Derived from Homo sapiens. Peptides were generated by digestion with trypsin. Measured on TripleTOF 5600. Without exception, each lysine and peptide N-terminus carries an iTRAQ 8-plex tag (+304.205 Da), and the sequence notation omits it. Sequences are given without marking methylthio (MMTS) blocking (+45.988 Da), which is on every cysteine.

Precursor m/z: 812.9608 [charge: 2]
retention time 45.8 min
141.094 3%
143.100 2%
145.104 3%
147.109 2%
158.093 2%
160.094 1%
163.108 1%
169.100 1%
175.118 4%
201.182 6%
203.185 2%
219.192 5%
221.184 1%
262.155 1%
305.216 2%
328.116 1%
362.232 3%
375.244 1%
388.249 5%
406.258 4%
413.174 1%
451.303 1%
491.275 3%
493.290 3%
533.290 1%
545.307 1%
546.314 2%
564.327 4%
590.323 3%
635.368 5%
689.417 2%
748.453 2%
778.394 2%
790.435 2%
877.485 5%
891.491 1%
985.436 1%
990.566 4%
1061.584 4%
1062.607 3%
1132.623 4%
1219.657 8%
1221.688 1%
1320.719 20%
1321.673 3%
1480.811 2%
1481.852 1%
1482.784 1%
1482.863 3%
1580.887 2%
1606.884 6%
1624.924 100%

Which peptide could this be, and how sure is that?
TSAALSTVGSAISR, 99%

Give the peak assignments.
175.118 y1
262.155 y2
590.323 y6
790.435 y8
877.485 y9
990.566 y10
1061.584 y11
1132.623 y12
1219.657 y13
406.258 b1
493.290 b2
564.327 b3
635.368 b4
748.453 b5
158.093 y1-NH3
546.314 b3-H2O

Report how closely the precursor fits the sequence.
The error is -1.7 ppm, given a calculated m/z of 812.9622.

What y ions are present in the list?
y1, y2, y6, y8, y9, y10, y11, y12 and y13.